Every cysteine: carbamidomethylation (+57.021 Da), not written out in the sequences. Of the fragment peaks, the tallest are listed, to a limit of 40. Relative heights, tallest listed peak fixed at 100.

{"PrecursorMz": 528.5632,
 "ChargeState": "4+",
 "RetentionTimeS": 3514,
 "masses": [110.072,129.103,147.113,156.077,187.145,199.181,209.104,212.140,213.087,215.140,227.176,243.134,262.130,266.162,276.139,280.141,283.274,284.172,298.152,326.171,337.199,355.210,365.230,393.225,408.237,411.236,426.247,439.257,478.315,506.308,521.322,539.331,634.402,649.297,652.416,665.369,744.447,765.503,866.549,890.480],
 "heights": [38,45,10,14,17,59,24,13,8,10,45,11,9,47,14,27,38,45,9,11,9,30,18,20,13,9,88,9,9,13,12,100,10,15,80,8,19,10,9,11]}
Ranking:
  M[+15.9949]KGGSATKILLETLLLAAHK, 99%
Modified residues: oxidation on M1; Protein match: Glucokinase regulatory protein (GCKR, Q14397); Location: 260-279; Stretches of unproven order: M1-K2, G3-T7, K8-I9, L10-E12
Peak labels: y1 +K (147.113) | y2 +H (284.172) | y3 +A (355.210) | y4 +A (426.247) | y5 +L (539.331) | y6 +L (652.416) | y7 +L (765.503) | y8 +T (866.549) | b2 +M[+15.9949]K (276.139) | b7 (649.297) | b9 +KI (890.480) | y1-H2O (129.103) | y2-H2O (266.162) | y3-H2O (337.199) | y4-H2O (408.237) | b2-CH4SO (212.140) | internal TL-CO (187.145) | internal IL-CO (199.181) | internal AH (209.104) | internal TL (215.140) | internal IL (227.176) | internal LE (243.134) | internal AAH (280.141) | internal LAAH (393.225) | Imm-H (110.072)

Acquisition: Sample source (organism): Homo sapiens. Proteolytic enzyme: trypsin. Fragmentation technique: HCD.